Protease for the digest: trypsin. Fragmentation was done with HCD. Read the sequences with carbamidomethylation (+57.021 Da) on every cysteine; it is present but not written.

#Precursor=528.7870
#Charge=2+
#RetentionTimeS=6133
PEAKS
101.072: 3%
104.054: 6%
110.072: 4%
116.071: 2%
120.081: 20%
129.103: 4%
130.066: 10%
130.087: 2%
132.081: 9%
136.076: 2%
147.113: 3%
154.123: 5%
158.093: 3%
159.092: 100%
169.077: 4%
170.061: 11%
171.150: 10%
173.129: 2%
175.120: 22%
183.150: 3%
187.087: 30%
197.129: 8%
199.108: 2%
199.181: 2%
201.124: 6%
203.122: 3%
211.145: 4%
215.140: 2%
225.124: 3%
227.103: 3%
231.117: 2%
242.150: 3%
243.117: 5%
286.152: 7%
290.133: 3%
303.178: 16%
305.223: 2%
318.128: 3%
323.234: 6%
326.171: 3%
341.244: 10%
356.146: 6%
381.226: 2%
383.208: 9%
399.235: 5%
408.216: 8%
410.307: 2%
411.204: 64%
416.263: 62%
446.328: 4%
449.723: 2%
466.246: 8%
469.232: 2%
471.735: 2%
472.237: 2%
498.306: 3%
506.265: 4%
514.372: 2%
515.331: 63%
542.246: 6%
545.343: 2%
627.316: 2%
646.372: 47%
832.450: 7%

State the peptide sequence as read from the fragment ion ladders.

In neutral form, the 2+ precursor at m/z 528.7870 has a mass of 1055.559 Da.

The y ions, taken from the C-terminus, build up from water plus a proton (19.018):
y1 175.120: +156.102 = R
y2 303.178: +128.058 = Q
y3 416.263: +113.085 = L/I
y4 515.331: +99.068 = V
y5 646.372: +131.041 = M
y6 832.450: +186.078 = W
Delta (MH+ - last y): 224.12 = an unresolved gap

We read the b series from the N-terminus, starting from a proton (1.007):
b ion 225.124: +224.117 = an unresolved gap
b ion 411.204: +186.080 = W
b ion 542.246: +131.042 = M

Putting the steps together: {224.117}WMVLQR. This is not a full sequence. L = Leu or Ile.

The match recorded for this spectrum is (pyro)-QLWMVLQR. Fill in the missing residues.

(pyro)-QL accounts for the 224.117 gap (calc. 224.116).
The whole peptide comes to 1055.559 Da, against 1055.559 measured.

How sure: high, 99%
Ion assignments: 175.120 y1 +R, 303.178 y2 +Q, 416.263 y3 +L, 515.331 y4 +V, 646.372 y5 +M, 832.450 y6 +W, 225.124 b2 +(pyro)-QL, 411.204 b3 +W, 542.246 b4 +M, 158.093 y1-NH3, 286.152 y2-NH3, 399.235 y3-NH3, 498.306 y4-NH3, 408.216 y6-NH3^2, 197.129 a2, 383.208 a3, 203.122 internal-MV-CO, 231.117 internal-MV, 242.150 internal-LQ, 290.133 internal-WM-CO, 318.128 internal-WM, 101.072 imm Q, 104.054 imm M, 159.092 imm W